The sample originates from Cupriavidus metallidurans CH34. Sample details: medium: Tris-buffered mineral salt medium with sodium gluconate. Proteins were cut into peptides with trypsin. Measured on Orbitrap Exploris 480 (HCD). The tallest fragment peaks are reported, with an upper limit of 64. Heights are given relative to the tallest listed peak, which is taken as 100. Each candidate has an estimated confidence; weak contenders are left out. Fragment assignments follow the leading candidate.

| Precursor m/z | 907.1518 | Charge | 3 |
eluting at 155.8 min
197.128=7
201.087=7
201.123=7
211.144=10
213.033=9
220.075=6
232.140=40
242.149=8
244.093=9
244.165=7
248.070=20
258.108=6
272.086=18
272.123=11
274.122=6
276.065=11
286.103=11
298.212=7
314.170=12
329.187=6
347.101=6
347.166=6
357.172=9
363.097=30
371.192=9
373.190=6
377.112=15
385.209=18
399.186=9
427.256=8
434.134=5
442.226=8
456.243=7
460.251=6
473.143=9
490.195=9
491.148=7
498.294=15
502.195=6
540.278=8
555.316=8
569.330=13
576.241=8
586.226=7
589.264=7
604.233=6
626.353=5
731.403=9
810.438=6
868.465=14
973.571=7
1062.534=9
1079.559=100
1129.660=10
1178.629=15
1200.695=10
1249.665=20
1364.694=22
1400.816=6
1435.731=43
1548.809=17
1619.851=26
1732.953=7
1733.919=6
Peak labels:
  973.571 y_9
  1129.660 y_11 +GV
  1200.695 y_12 +A
  1400.816 y_14 +SL
  377.112 b_3 +TDC[Carbamidomethyl]
  490.195 b_4 +L
  589.264 b_5 +V
  201.123 y_4-NH3^2+
Call: TDC[Carbamidomethyl]LVVGLFEGQSLAGVAK[Carbamidomethyl]ALDVATK
Confidence: doubtful
Alternative assignments: none
Neutral mass: 2718.434 Da